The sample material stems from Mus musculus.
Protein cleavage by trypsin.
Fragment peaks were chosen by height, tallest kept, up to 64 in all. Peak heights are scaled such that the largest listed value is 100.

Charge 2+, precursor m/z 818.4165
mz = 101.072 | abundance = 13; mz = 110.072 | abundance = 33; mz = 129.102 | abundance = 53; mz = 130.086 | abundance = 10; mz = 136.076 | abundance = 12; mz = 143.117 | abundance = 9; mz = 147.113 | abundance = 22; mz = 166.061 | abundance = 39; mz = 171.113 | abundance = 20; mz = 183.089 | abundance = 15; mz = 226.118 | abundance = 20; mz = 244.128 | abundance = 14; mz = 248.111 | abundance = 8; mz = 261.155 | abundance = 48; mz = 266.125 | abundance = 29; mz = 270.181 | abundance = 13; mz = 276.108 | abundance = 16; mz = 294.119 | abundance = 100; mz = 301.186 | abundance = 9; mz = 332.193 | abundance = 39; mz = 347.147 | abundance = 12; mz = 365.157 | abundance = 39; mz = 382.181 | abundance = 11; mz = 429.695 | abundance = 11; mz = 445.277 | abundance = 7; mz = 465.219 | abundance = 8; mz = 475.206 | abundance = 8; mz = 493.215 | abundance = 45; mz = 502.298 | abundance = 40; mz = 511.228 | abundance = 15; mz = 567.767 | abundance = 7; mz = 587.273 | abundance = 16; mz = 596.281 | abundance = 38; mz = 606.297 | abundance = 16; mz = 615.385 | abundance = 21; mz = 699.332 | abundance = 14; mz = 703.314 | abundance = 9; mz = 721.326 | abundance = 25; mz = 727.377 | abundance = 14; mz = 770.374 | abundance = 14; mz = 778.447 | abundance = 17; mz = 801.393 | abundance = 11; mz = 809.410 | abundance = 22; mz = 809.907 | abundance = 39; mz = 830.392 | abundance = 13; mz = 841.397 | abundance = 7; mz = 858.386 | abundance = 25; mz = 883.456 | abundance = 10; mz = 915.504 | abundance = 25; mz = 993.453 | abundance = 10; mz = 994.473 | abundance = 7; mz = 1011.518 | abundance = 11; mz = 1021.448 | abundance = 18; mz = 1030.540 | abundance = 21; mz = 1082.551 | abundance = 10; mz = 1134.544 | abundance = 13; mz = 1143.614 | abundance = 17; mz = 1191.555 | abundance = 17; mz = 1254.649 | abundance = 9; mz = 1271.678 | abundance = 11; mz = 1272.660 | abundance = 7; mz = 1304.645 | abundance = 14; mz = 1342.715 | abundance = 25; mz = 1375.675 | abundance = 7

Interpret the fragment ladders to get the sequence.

In neutral form, the 2+ precursor at m/z 818.4165 has a mass of 1634.818 Da.

y ladder, read from the C-terminal end, beginning with water plus a proton (19.018):
y1 147.113: +128.095 = K
y2 261.155: +114.042 = N
y3 332.193: +71.038 = A
y4 445.277: +113.084 = L/I
y5 502.298: +57.021 = G
y6 615.385: +113.087 = L/I
y7 778.447: +163.062 = Y
y8 915.504: +137.057 = H
y9 1030.540: +115.036 = D
y10 1143.614: +113.074 = L/I
y11 1271.678: +128.064 = Q
y12 1342.715: +71.037 = A
Beyond the last y ion, up to the whole peptide (MH+): 293.11 = a gap of unknown composition

Beginning at a proton (1.007), read the b ions from the N-terminus:
b1 166.061: +165.054 = H with the terminal +27.99
b2 294.119: +128.058 = Q
b3 365.157: +71.038 = A
b4 493.215: +128.058 = Q
b5 606.297: +113.082 = L/I
b6 721.326: +115.029 = D
b7 858.386: +137.060 = H
b8 1021.448: +163.062 = Y
b10 1191.555: +170.107 = a gap consistent with A + V, or G + L/I
b11 1304.645: +113.090 = L/I
b12 1375.675: +71.030 = A
From the final b ion to the whole peptide (MH+ minus water): 242.14 = a gap consistent with E + L/I, or K + N

Spectrum assigned to [Formyl]-HQAQIDHYLGLANK (calc. 1634.817 Da). The steps do not tell L from I, so the letters chosen there are not shown by the ladders.

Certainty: very likely
Peak identities: 101.072: imm Q, 110.072: imm H, 129.102: y1-H2O, 130.086: y1-NH3, 136.076: imm Y, 143.117: internal LG-CO, 147.113: y1, 166.061: b1, 171.113: internal LG, 244.128: y2-NH3, 261.155: y2, 266.125: a2, 276.108: b2-H2O, 294.119: b2, 332.193: y3, 347.147: b3-H2O, 365.157: b3, 429.695: b7 2+, 445.277: y4, 465.219: a4, 475.206: b4-H2O, 493.215: b4, 502.298: y5, 511.228: b8 2+, 567.767: b9 2+, 587.273: b10-H2O 2+, 596.281: b10 2+, 606.297: b5, 615.385: y6, 703.314: b6-H2O, 721.326: b6, 727.377: y13-NH3 2+, 778.447: y7, 809.410: prec-H2O 2+, 809.907: prec-NH3 2+, 830.392: a7, 858.386: b7, 915.504: y8, 993.453: a8, 1021.448: b8, 1030.540: y9, 1143.614: y10, 1191.555: b10, 1254.649: y11-NH3, 1271.678: y11, 1304.645: b11, 1342.715: y12, 1375.675: b12